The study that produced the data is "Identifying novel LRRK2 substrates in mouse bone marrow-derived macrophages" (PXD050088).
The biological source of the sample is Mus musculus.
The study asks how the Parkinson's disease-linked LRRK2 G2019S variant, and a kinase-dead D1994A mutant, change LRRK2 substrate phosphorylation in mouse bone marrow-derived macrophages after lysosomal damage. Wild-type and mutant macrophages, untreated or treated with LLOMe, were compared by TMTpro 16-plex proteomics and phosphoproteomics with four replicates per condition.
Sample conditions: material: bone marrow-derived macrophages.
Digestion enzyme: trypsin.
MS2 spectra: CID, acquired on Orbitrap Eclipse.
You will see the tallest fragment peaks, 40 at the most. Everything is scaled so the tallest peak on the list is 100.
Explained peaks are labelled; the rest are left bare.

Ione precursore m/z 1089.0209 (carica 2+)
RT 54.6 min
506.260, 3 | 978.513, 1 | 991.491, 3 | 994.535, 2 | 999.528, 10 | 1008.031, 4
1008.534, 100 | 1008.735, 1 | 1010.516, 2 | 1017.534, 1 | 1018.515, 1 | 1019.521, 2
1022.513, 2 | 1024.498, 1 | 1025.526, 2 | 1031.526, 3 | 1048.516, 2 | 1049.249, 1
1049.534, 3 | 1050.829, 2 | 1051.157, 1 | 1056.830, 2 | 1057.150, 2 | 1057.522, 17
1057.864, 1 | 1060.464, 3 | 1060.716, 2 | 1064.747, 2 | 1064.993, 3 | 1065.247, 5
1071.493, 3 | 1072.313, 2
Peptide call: (+304.21)-GRQGGS(+79.97)ESEAATLAM(+15.99)VGR
Confidence in the match: 25%
Close rivals: (+304.21)-GRQGGSES(+79.97)EAATLAM(+15.99)VGR, 25%; (+304.21)-GRQGGSESEAAT(+79.97)LAM(+15.99)VGR, 5%
Positional isomers that this scan does not fully resolve.